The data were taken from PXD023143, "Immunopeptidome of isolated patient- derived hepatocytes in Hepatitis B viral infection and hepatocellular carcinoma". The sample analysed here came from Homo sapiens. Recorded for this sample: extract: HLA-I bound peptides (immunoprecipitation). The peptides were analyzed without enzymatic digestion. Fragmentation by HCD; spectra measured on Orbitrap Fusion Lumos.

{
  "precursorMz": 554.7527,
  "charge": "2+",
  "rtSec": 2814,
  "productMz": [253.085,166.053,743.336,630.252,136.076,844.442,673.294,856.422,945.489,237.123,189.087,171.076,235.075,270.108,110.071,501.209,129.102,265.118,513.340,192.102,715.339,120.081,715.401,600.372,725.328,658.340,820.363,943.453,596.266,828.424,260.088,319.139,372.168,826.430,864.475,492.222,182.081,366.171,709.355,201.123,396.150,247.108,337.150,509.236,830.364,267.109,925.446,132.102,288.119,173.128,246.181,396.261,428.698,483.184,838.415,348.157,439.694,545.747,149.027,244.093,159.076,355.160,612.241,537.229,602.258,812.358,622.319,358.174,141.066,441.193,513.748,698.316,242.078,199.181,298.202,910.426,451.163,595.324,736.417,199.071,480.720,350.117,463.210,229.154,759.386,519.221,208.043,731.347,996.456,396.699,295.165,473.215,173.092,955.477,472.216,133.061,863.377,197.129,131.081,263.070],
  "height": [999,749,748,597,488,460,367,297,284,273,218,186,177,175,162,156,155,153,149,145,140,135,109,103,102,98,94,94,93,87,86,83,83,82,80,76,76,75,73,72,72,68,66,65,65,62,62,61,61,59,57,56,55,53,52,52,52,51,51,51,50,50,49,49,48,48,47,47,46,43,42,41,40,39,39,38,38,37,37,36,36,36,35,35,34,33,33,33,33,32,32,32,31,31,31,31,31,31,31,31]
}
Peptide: FSHEEILSM(+15.99) (prob. 0.50); else FSHEEIISM(+15.99) (prob. 0.50)
The sequence fits with Ile and with Leu.
Fragment assignments (first sequence): imm H at 110.071, imm F at 120.081, y1 at 166.053, internal LS-CO at 173.128, y2-CH4SO at 189.087, internal LS at 201.123, y2-H2O at 235.075, y2 at 253.085, internal HE at 267.109, y3-H2O at 348.157, y3 at 366.171, b3 at 372.168, internal HEE at 396.150, y7-H2O(2+) at 428.698, y8-H2O(2+) at 472.216, a4 at 473.215, internal SHEE at 483.184, b4 at 501.209, internal HEEI at 509.236, p-H2O(2+) at 545.747, a5 at 602.258, b5-H2O at 612.241, b5 at 630.252, a6 at 715.339, b6-H2O at 725.328, b6 at 743.336, a7 at 828.424, b7-H2O at 838.415, b7 at 856.422, b8-H2O at 925.446, b8 at 943.453